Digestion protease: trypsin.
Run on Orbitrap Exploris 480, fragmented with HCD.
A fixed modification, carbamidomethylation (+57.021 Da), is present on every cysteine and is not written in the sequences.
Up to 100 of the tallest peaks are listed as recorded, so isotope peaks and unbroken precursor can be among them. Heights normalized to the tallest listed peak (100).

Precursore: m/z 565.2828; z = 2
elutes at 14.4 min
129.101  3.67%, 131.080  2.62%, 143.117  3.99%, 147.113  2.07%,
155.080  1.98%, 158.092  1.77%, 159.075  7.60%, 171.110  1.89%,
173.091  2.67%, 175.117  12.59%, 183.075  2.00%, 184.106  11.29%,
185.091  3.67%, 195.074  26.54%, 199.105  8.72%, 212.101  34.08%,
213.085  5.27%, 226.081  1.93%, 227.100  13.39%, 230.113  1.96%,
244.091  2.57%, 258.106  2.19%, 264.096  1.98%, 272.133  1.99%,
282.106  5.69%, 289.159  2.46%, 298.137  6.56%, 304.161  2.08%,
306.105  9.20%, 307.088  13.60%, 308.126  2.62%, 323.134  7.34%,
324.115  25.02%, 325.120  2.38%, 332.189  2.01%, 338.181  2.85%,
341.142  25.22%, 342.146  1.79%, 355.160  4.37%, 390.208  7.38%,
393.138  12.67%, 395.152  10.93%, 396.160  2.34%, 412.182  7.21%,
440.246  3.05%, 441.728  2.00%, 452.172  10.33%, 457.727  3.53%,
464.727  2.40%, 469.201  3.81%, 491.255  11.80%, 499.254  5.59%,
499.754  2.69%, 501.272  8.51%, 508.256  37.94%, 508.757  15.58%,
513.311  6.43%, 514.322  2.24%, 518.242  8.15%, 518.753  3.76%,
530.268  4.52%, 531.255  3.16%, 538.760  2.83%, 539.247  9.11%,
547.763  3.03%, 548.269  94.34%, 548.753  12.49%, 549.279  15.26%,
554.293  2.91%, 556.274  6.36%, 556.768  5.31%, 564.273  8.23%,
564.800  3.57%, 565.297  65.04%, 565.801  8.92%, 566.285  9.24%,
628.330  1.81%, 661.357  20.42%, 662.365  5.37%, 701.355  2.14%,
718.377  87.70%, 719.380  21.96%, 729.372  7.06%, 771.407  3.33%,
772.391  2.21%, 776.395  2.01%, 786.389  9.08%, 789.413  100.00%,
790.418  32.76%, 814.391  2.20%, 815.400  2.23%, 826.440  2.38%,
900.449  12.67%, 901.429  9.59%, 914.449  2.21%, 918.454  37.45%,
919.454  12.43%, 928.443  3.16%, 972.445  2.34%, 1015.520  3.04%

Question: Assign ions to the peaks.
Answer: y1 (175.117), y2 (289.159), y3 (390.208), y4 (491.255), y5 (548.269), y6 (661.357), y7 (718.377), y8 (789.413), y9 (918.454), y10^2+ (508.256), b2 (212.101), b3 (341.142), b4 (412.182), b5 (469.201), y1-NH3 (158.092), y2-NH3 (272.133), y5-H2O (530.268), y7-NH3 (701.355), y8-H2O (771.407), y8-NH3 (772.391), y9-H2O (900.449), y9-NH3 (901.429), y10-H2O^2+ (499.254), b2-NH3 (195.074), b3-H2O (323.134), b3-NH3 (324.115), b4-NH3 (395.152), b5-NH3 (452.172), a2 (184.106), p-H2O^2+ (556.274), p-NH3^2+ (556.768), int GT-CO (131.080), int GL-CO (143.117), int GT (159.075), int GL (171.110), int PE-CO (199.105), int PE (227.100), int EAG (258.106), int PEA (298.137), int PEAG (355.160), b3-NH3 13C (325.120), b3 13C (342.146), y10-H2O^2+ 13C (499.754), y10^2+ 13C (508.757), y6 13C (662.365), y7 13C (719.380), y8 13C (790.418), y9 13C (919.454)

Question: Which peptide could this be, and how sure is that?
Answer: {"NPEAGLGTTNR": "confident, 99%"}

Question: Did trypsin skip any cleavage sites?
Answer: Count: 0.